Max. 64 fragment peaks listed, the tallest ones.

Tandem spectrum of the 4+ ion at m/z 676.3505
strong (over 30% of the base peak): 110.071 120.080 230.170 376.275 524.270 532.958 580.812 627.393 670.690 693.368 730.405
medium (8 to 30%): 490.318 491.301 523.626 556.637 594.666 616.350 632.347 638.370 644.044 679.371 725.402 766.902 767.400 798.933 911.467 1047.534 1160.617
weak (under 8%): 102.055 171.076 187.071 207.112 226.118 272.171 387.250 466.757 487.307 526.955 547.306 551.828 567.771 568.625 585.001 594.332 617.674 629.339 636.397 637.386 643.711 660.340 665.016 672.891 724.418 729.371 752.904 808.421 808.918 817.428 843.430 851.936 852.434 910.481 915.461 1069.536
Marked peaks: 376.28 [y1], 491.30 [y2], 638.37 [y3], 725.40 [y4], 911.47 [y6], 1069.54 [y8], 466.76 [b4^2], 1047.53 [b5], 524.27 [b5^2], 1160.62 [b6], 580.81 [b6^2], 629.34 [b7^2], 693.37 [b8^2], 766.90 [b9^2], 817.43 [b10^2], 808.42 [b10-H2O^2], 808.92 [b10-NH3^2], 851.94 [b11-H2O^2], 852.43 [b11-NH3^2], 102.06 [imm(E)], 120.08 [imm(F)], 230.17 [tag ion], 767.40 [b9^2 iso1]
Best hit: (tmt)-DK(tmt)DDDLPQFTSAGESFN(deam)K(tmt)
Assignment confidence: 95%
Modified residues: a TMT 6/10/11-plex tag on the N-terminus, a TMT 6/10/11-plex tag on K2, deamidation on N17 and a TMT 6/10/11-plex tag on K18
Formula: C110[13C]12H187N24[15N]3O41
Calculated mass: 2701.3691 Da
Matched intensity: 45%
Bonds covered: 12 of 17
Protein's organism: Mus musculus
Measured neutral mass: 2701.373 Da
Order not shown by the fragments: D1-D4, S11-A12, G13-E14

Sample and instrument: The sample was sourced from Mus musculus. Experimental condition: strain: C57BL/6J; material: quadriceps muscle; extract: TiO2 phosphopeptide enrichment (acetyl-lysine flow-through); sex: female; mixed groups: young, aged, aged + Corylin, pooled reference. Enzyme: trypsin. Measured on Orbitrap Fusion Lumos.